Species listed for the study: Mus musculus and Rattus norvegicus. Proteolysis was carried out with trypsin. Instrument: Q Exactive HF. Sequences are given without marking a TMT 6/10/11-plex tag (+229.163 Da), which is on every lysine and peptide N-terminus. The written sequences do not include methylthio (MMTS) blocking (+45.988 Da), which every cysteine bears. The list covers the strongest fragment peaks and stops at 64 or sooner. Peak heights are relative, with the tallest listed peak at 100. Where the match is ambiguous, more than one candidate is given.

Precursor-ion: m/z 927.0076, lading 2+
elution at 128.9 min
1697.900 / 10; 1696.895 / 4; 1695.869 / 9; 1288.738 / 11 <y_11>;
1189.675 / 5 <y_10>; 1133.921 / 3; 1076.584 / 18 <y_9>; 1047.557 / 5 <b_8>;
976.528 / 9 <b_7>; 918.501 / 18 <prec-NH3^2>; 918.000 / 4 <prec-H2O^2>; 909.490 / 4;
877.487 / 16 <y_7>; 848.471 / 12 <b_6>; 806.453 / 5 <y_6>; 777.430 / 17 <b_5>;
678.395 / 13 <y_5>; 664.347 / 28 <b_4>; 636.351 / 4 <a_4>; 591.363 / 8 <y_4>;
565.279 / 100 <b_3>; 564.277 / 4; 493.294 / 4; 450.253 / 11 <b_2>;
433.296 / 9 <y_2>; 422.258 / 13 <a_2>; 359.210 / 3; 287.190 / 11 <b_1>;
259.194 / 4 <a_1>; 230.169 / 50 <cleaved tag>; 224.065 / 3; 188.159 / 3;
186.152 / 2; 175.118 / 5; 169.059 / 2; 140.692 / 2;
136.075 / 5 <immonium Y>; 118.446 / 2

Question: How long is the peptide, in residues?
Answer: 14 residues long.

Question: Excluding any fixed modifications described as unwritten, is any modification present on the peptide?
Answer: Modifications to report: none.

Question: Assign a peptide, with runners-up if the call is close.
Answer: GYDVIAQAQSGTGK
Confidence: 0.99

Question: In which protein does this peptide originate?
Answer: Eukaryotic initiation factor 4A-I (Eif4a1, P60843, Mus musculus), residues 69 to 82 (shared; other genes: 3).

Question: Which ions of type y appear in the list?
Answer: y2, y4, y5, y6, y7, y9, y10 and y11.